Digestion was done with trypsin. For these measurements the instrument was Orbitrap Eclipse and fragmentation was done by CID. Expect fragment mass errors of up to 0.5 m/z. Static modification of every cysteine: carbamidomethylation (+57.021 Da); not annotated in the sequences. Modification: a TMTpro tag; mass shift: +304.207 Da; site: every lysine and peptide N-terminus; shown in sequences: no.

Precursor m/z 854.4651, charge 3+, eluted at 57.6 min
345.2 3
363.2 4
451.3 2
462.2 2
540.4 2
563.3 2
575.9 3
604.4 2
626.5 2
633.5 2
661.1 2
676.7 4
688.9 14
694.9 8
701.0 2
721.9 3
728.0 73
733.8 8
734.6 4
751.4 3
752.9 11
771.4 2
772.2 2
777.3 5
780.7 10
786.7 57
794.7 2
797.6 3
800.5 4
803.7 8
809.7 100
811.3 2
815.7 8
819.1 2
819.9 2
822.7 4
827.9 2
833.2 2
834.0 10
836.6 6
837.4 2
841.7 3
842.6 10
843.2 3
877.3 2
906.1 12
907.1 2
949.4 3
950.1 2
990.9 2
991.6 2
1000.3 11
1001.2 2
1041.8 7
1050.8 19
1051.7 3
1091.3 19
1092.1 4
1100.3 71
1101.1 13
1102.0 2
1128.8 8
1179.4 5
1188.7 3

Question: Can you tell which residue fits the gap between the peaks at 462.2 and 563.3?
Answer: Here the gap is 101.1, a match for threonine (T) with its residue mass of 101.0.

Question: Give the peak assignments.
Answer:
y4-H2O	345.2
y4	363.2
y5	462.2
b4++	540.4
y6	563.3
b5++	575.9
y8	751.4
b10++	841.7
b11++	906.1
b13++	1000.3
b14++	1050.8
b15-H2O++	1091.3
b15++	1100.3
b16++	1128.8
b17++	1179.4

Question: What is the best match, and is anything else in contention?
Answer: KENVATTDTLESTTVGTSV
Confidence: very high, 99%

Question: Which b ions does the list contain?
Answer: b4, b5, b10, b11, b13, b14, b15, b16 and b17.

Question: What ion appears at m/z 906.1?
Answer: What appears at m/z 906.1 is b11++, namely the first 11 residues (KENVATTDTLE), charge 2+.

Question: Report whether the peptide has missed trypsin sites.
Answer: The peptide has 1, after K1.

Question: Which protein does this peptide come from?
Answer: Lysine--tRNA ligase (KARS1, Q15046), residues 579 to 597.